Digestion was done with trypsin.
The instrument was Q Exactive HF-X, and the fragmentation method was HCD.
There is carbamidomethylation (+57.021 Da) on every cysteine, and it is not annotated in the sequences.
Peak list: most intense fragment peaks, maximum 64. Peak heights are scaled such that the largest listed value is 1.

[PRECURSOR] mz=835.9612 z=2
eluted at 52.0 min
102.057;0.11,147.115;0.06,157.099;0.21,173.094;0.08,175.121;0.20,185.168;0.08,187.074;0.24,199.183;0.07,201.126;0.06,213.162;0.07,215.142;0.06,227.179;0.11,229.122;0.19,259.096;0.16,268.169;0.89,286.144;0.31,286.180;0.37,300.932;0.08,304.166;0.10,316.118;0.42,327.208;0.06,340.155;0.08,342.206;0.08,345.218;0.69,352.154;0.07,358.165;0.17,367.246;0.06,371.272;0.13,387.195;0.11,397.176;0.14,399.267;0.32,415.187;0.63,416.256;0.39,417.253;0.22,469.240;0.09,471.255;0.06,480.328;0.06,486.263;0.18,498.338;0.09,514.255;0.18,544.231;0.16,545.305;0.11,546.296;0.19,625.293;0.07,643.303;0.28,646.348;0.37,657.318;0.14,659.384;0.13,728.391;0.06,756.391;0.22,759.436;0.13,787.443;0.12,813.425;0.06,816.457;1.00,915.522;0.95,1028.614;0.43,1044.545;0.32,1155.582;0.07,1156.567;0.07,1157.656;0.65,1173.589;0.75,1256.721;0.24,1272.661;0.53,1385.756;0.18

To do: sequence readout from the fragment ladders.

Precursor at m/z 835.9612 and 2+, hence neutral mass 1669.908 Da.

y ladder, read from the C-terminal end, beginning with water plus a proton (19.018):
y1 147.115: +128.097 = K
y3 345.218: +198.103 = a gap that may be P + T (this step gives no order)
y4 416.256: +71.038 = A
y5 545.305: +129.049 = E
y6 646.348: +101.043 = T
y7 759.436: +113.088 = L/I
y8 816.457: +57.021 = G
y9 915.522: +99.065 = V
y10 1028.614: +113.092 = L/I
y11 1157.656: +129.042 = E
y12 1256.721: +99.065 = V
y13 1385.756: +129.035 = E
From the last y ion up to MH+: 285.16 = a gap that may be E + R, or V + W (this step gives no order)

b series from the N-terminal end, starting value H+ (1.007):
b 157.099: +156.092 = a gap that may be R, or G + V (this step gives no order)
b 286.144: +129.045 = E
b 415.187: +129.043 = E
b 514.255: +99.068 = V
b 643.303: +129.048 = E
b 756.391: +113.088 = L/I

What the steps support is [156.092 Da]EEVELVGLTEA[198.103 Da]K; they leave the rest open. Any L could be I.

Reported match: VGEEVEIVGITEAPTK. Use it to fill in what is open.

156.092 = VG (calculated 156.090)
198.103 = PT (calculated 198.100)
Calculated mass 1669.877 Da; observed 1669.908 Da.

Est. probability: 99%
Labelled peaks: 102.057 is immonium E, 147.115 is y(1), 157.099 is b(2), 185.168 is IV-CO internal, 187.074 is GE internal, 201.126 is EV-CO internal, 213.162 is IV internal, 215.142 is IT internal, 229.122 is EV internal, 259.096 is EE internal, 286.144 is b(3), 316.118 is GEE internal, 327.208 is y(3)-H2O, 340.155 is EEV-H2O internal, 342.206 is VEI internal, 345.218 is y(3), 358.165 is EEV internal, 387.195 is a(4), 397.176 is b(4)-H2O, 415.187 is b(4), 416.256 is y(4), 471.255 is EVEI internal, 486.263 is a(5), 514.255 is b(5), 545.305 is y(5), 625.293 is b(6)-H2O, 643.303 is b(6), 646.348 is y(6), 728.391 is a(7), 756.391 is b(7), 759.436 is y(7), 816.457 is y(8), 915.522 is y(9), 1028.614 is y(10), 1157.656 is y(11), 1256.721 is y(12), 1385.756 is y(13)